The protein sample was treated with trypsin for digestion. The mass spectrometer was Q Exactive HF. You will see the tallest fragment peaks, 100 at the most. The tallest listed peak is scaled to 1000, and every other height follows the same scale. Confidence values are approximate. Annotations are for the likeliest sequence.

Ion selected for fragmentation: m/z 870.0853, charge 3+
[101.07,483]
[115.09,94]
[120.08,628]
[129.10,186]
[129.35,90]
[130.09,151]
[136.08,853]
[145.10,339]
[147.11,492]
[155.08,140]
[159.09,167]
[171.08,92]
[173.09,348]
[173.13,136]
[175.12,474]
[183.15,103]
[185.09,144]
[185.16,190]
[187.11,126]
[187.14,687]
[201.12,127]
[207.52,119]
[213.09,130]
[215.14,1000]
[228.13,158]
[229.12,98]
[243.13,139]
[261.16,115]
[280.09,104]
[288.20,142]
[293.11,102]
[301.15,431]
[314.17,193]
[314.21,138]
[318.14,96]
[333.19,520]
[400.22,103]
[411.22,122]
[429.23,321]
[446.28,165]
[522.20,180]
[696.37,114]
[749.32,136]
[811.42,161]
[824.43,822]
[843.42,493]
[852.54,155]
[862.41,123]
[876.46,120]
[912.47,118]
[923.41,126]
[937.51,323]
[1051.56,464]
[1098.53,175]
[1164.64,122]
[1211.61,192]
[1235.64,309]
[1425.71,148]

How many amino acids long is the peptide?
The peptide has 23 residues.

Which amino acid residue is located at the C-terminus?
Lysine (K)

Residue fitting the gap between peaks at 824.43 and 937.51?
A gap of 113.08 fits leucine or isoleucine (L/I), residue mass 113.08.

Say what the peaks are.
y1 +K = 147.11, y2 +W = 333.19, y3 +L = 446.28, y5 +SY = 696.37, y7 +GA = 824.43, y8 +L = 937.51, y9 +N = 1051.56, y10 +L = 1164.64, y15²⁺ = 843.42, b2 +TA = 173.09, b3 +Q = 301.15, b8 = 923.41, y1-H2O = 129.10, y1-NH3 = 130.09, y15-CH4SO²⁺ = 811.42, b2-H2O = 155.08, a2 = 145.10, LN internal = 228.13, YE internal = 293.11, PGY internal = 318.14, PGYGM[Oxidation] internal = 522.20, immonium Q = 101.07, immonium Y = 136.08, immonium W = 159.09

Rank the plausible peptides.
TAQYETQTPGYGM[Oxidation]LNLGASYLWK
ID confidence: almost certain

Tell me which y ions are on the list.
y1, y2, y3, y5, y7, y8, y9, y10 and y15.

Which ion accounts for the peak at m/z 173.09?
You are looking at b2 at m/z 173.09, which corresponds to the first 2 residues (TA), charge 1+.

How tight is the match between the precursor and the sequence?
The error is +1.0 ppm relative to the theoretical m/z of 870.0845.

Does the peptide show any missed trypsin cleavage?
There are none.